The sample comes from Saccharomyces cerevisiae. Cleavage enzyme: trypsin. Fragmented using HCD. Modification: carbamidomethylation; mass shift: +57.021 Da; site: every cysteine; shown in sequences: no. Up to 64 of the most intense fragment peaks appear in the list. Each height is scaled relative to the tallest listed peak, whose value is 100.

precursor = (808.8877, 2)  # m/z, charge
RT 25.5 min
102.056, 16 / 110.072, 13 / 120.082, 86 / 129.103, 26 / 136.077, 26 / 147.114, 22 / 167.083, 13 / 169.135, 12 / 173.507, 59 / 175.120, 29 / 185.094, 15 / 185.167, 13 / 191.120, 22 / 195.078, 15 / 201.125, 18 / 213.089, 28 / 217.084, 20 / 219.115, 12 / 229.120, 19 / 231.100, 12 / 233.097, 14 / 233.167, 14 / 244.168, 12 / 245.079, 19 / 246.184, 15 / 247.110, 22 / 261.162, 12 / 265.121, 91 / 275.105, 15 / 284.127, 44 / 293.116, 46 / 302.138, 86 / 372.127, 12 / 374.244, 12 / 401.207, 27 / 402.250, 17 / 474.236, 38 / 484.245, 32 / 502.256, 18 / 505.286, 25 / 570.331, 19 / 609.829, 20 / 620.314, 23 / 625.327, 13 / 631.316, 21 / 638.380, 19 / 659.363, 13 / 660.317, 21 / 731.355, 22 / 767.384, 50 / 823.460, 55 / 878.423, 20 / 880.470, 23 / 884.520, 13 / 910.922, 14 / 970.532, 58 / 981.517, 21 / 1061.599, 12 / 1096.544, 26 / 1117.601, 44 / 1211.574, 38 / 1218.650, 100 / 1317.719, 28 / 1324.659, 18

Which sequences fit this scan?
  EYLDDTLFDMQVK | 0.99

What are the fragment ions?
265.121 a2, 120.082 F immonium, 767.384 y6, 293.116 b2, 1211.574 y10, 1096.544 y9, 136.077 Y immonium, 129.103 y1-H2O, 505.286 y4, 880.470 y7, 620.314 y5, 147.114 y1, 981.517 y8, 1324.659 y11, 102.056 a1, 275.105 b2-H2O, 246.184 y2, 374.244 y3

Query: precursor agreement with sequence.
Expected m/z 808.8793; deviation +10.4 ppm.

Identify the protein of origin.
Glycogen phosphorylase (GPH1, P06738), residues 618 to 630.